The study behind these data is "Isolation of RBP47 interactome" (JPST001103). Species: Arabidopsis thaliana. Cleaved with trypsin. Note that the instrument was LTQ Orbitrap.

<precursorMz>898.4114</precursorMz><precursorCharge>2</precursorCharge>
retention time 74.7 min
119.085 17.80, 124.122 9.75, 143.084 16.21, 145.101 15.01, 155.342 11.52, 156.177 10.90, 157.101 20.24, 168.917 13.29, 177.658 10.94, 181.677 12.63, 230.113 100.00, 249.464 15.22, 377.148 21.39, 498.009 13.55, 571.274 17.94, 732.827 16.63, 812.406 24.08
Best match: AAAEEVLQNYSGSVM(+15.99)PN (90%)
Modified residues: oxidation on M15
Elemental formula: C75H118N20O29S
Calculated monoisotopic mass: 1794.8094 Da
Explained intensity: 52%
Backbone bonds with an ion: 5 of 16
Neutral mass: 1794.808 Da
Peak identities: y2 at 230.11, y3 at 377.15, b2 at 143.08, b6 at 571.27, b8 at 812.41